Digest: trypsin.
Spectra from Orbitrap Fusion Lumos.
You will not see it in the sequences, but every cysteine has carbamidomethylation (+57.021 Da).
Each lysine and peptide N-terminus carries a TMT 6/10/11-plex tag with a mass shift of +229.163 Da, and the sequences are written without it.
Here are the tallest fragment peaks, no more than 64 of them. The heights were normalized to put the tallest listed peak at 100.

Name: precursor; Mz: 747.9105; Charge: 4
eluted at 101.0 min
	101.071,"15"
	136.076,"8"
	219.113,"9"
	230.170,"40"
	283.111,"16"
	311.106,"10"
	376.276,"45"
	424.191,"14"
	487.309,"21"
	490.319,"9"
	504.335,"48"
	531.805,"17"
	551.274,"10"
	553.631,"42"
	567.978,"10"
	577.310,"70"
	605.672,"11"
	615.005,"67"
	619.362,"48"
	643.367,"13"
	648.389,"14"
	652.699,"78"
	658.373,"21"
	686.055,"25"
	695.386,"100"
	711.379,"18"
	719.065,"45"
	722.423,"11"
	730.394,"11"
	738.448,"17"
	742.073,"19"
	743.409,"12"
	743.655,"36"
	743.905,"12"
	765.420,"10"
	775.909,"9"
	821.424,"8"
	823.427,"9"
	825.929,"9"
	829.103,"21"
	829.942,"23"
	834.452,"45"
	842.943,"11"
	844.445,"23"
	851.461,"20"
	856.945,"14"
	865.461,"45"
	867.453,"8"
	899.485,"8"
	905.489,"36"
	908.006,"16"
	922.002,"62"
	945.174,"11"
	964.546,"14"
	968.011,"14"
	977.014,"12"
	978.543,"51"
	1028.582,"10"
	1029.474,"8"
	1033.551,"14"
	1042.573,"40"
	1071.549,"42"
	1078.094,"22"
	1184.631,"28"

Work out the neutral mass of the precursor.
M = (m/z − 1.00728) × 4 = 2987.613 Da.

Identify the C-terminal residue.
Lysine, i.e. K.

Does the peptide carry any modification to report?
Modifications to report: none.

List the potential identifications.
ERQEAEEAKEALLQASQDQK
Confidence: very high, 99%

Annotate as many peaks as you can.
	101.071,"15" [Imm-Q]
	136.076,"8" [unassigned]
	219.113,"9" [unassigned]
	230.170,"40" [intact tag]
	283.111,"16" [unassigned]
	311.106,"10" [unassigned]
	376.276,"45" [y1]
	424.191,"14" [unassigned]
	487.309,"21" [y2-NH3]
	490.319,"9" [unassigned]
	504.335,"48" [y2]
	531.805,"17" [unassigned]
	551.274,"10" [b7²⁺]
	553.631,"42" [b10³⁺]
	567.978,"10" [unassigned]
	577.310,"70" [b11³⁺]
	605.672,"11" [unassigned]
	615.005,"67" [b12³⁺]
	619.362,"48" [y3]
	643.367,"13" [b3]
	648.389,"14" [unassigned]
	652.699,"78" [b13³⁺]
	658.373,"21" [unassigned]
	686.055,"25" [unassigned]
	695.386,"100" [b14³⁺]
	711.379,"18" [unassigned]
	719.065,"45" [b15³⁺]
	722.423,"11" [unassigned]
	730.394,"11" [unassigned]
	738.448,"17" [unassigned]
	742.073,"19" [unassigned]
	743.409,"12" [precursor-H2O⁴⁺]
	743.655,"36" [precursor-NH3⁴⁺]
	743.905,"12" [precursor-NH3⁴⁺+i]
	765.420,"10" [b9²⁺]
	775.909,"9" [unassigned]
	821.424,"8" [b10-NH3²⁺]
	823.427,"9" [unassigned]
	825.929,"9" [unassigned]
	829.103,"21" [b18³⁺]
	829.942,"23" [b10²⁺]
	834.452,"45" [y5]
	842.943,"11" [unassigned]
	844.445,"23" [unassigned]
	851.461,"20" [unassigned]
	856.945,"14" [b11-NH3²⁺]
	865.461,"45" [b11²⁺]
	867.453,"8" [unassigned]
	899.485,"8" [unassigned]
	905.489,"36" [y6]
	908.006,"16" [unassigned]
	922.002,"62" [b12²⁺]
	945.174,"11" [unassigned]
	964.546,"14" [unassigned]
	968.011,"14" [unassigned]
	977.014,"12" [unassigned]
	978.543,"51" [b13²⁺]
	1028.582,"10" [unassigned]
	1029.474,"8" [unassigned]
	1033.551,"14" [y7]
	1042.573,"40" [b14²⁺]
	1071.549,"42" [unassigned]
	1078.094,"22" [b15²⁺]
	1184.631,"28" [unassigned]